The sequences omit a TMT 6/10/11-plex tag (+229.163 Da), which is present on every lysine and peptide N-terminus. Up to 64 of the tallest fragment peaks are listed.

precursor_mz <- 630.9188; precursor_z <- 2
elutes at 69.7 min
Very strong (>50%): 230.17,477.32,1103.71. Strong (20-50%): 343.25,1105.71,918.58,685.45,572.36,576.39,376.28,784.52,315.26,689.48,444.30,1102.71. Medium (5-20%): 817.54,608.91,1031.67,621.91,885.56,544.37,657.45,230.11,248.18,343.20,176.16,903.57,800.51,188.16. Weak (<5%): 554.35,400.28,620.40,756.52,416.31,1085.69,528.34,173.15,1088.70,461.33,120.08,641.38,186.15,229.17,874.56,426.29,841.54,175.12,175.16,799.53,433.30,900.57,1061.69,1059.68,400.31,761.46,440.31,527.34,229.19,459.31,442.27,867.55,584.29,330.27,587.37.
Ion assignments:
y1+: 376.28
y2+: 477.32
y3+: 576.39
y4+: 689.48
y5+: 817.54
y6+: 918.58
b1+: 343.25
b2+: 444.30
b3+: 572.36
b4+: 685.45
b5+: 784.52
b6+: 885.56
y2-H2O+: 459.31
y5-H2O+: 799.53
y5-NH3+: 800.51
y6-H2O+: 900.57
b2-H2O+: 426.29
b3-H2O+: 554.35
b6-H2O+: 867.55
a1+: 315.26
a2+: 416.31
a3+: 544.37
a4+: 657.45
a5+: 756.52
precursor-H2O++: 621.91
int TQ: 230.11
int TQL: 343.20
int TQLV: 442.27
cleaved tag: 230.17
Interpretation: LTQLVTK
Match confidence: firm, 99%
PTMs: only the fixed ones; Chemical formula: C52[13C]8H107N11[15N]2O15; Precursor error: +0.9 ppm; Bond coverage: 6 of 6; Order not fixed by the main ion series: none

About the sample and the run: The sample comes from Drosophila melanogaster. The study asks how the skeletal muscle proteome of Drosophila changes with age, as part of work on the ubiquitin-conjugating enzyme UBE2D/eff in proteostasis. Thoraces from young (1-week) and old (8-week) male w1118 flies (5 biological replicates each) were TMT-labelled, pooled and fractionated, so every run holds all samples. The sample: run type: fraction series; strain: w1118; material: thorax (skeletal muscle), male; mixed conditions: age 1 week and 8 weeks; fraction: 14. Proteins were cut into peptides with trypsin. MS2 spectra: HCD, acquired on Orbitrap Fusion.